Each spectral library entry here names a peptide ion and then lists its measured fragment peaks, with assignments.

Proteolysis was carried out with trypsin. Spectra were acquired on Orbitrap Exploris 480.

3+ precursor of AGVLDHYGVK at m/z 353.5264
[463.30,999]
[120.08,983]
[350.22,688]
[129.10,669] = y1-H2O
[831.43,604] = y7
[557.32,466]
[244.13,457]
[237.13,421]
[718.35,386] = y6
[603.32,360] = y5
[110.07,346] = immonium H
[332.21,318]
[227.10,249]
[209.14,226]
[147.08,213]
[466.27,212] = y4
[386.26,195]
[147.11,184] = y1
[500.30,154]
[685.33,151]
[556.32,151]
[385.26,137]
[130.09,136] = y1-NH3
[175.12,134]
[435.31,130]
[561.31,116]
[263.11,106]
[157.10,103]
[366.18,102] = internal-LDH
[462.26,101]
[219.15,101]
[697.33,91]
[270.19,90]
[143.12,76]
[572.25,74]
[185.16,70]
[586.26,69]
[130.05,68]
[253.09,67]
[401.24,65]
[499.30,64]
[177.10,64]
[136.08,64] = immonium Y
[409.19,61]
[657.33,60]
[303.20,60] = y3
[129.07,59] = b2
[359.68,59] = y6^2
[407.26,54]
[115.09,54]
[529.24,52] = internal-LDHY
[301.13,50]
[473.18,48] = internal-DHYG
[534.30,47]
[416.16,46] = internal-DHY
[813.43,45] = y7-H2O
[472.29,45]
[457.22,43] = internal-HYGV
[737.45,41]
[544.25,41]
[267.66,41]
[480.33,39]
[437.25,39]
[575.40,38]
Estimated confidence: high, 99%

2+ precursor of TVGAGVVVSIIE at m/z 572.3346
[173.13,999] = a2
[261.14,982] = y2
[148.06,922] = y1
[467.26,873] = b6-H2O
[752.43,849] = b9-H2O
[566.33,773] = b7-H2O
[201.12,511] = b2
[485.27,500] = b6
[584.34,475] = b7
[384.22,364]
[665.40,316] = b8-H2O
[368.19,289] = b5-H2O
[483.29,279]
[683.41,275] = b8
[653.36,232]
[667.38,214]
[130.05,204] = y1-H2O
[568.31,198]
[457.28,188] = a6
[734.42,173]
[440.25,170]
[285.16,169] = internal-VGAG
[356.23,162]
[453.25,159]
[552.31,142]
[554.29,137]
[268.17,136]
[438.27,134]
[556.34,130] = a7
[513.30,129]
[258.15,127] = b3
[770.44,123] = b9
[381.25,121]
[766.45,118]
[339.20,110]
[282.18,104] = internal-VSI-H2O
[386.20,93] = b5
[455.30,89]
[570.32,87]
[199.18,84] = internal-II-CO
[450.23,82]
[549.30,80]
[439.27,79]
[671.37,79]
[227.18,76] = internal-II
[169.10,76]
[636.34,75]
[748.44,73]
[865.51,72] = b10-H2O
[539.32,70]
[847.50,68]
[383.23,65]
[511.32,65]
[329.18,64] = b4
[649.37,63]
[422.24,59]
[365.22,58]
[257.20,56]
[538.34,56]
[635.35,56]
[929.56,55]
[199.14,54] = internal-VV
[300.19,54] = internal-VSI
[511.28,54]
Estimated confidence: high, 99%

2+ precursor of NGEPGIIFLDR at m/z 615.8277
[930.54,999] = y8
[201.12,294] = internal-LD-CO
[286.14,177]
[663.38,171] = y5
[143.12,146] = internal-GI-CO
[833.49,141] = y7
[301.11,126] = b3
[550.30,126] = y4
[172.07,114] = b2
[831.46,105]
[1059.57,90]
[718.37,85]
[229.12,84] = internal-LD
[129.10,77]
[171.11,73] = internal-GI
[1001.50,72]
[175.12,71] = y1
[799.37,71]
[579.29,68]
[356.19,64]
[284.09,61] = b3-NH3
[242.08,53]
[363.19,52]
[136.08,52]
[776.46,45] = y6
[771.38,43]
[781.42,42]
[268.17,39] = internal-PGI
[120.08,39] = immonium F
[155.08,38] = internal-PG
[700.30,37]
[692.37,32]
[476.27,31]
[431.26,31]
[276.16,31]
[480.22,30]
[399.22,30]
[371.23,28]
[469.28,28]
[193.10,27]
[913.52,27] = y8-NH3
[243.11,27]
[155.05,26] = b2-NH3
[944.54,23]
[144.08,23] = a2
[403.23,22] = y3
[604.33,20]
[756.43,19]
[266.08,18]
[110.07,18]
[381.25,17] = internal-PGII
[912.46,16]
[584.30,15]
[267.06,15]
[283.10,13] = b3-H2O
[672.31,13]
[242.15,13]
[147.11,12]
[452.23,12]
[742.36,12]
[528.32,12] = internal-PGIIF
[228.13,12]
[342.20,11]
[439.27,10]
Estimated confidence: high, 99%

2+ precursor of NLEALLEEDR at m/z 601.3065
[974.48,999] = y8
[845.44,757] = y7
[200.14,586] = a2
[661.31,402] = y5
[774.40,383] = y6
[228.13,255] = b2
[1097.55,249]
[548.23,202] = y4
[175.12,160] = y1
[956.47,156] = y8-H2O
[357.18,150] = b3
[1500.80,113]
[183.11,91]
[419.19,81] = y3
[290.15,72] = y2
[428.21,68] = b4
[155.12,56]
[211.11,52] = b2-NH3
[120.08,51]
[159.11,46]
[340.15,42] = b3-NH3
[314.17,40] = internal-LEA
[136.08,40]
[298.14,39]
[129.10,39]
[243.14,37] = internal-LE
[141.10,35]
[324.16,32]
[411.19,31] = b4-NH3
[187.11,30]
[215.14,30] = internal-LE-CO
[201.12,23]
[743.50,23]
[201.09,22] = internal-EA
[644.29,22] = y5-NH3
[984.46,20]
[541.30,18] = b5
[147.11,18]
[1078.59,17]
[757.38,17] = y6-NH3
[530.22,17] = y4-H2O
[371.24,17]
[227.18,16] = internal-LL
[745.43,16]
[643.31,16] = y5-H2O
[1404.76,15]
[158.09,15] = y1-NH3
[199.18,15] = internal-LL-CO
[531.20,14] = y4-NH3
[427.26,14] = internal-LEAL
[1087.56,14] = y9
[828.41,13] = y7-NH3
[322.14,13]
[273.12,13] = y2-NH3
[409.24,13]
[296.16,13] = internal-LEA-H2O
[185.13,13] = internal-AL
[323.12,13]
[157.13,13] = internal-AL-CO
[183.15,13]
[403.27,13]
[827.42,13] = y7-H2O
[339.17,13] = b3-H2O
[227.10,12]
Estimated confidence: high, 99%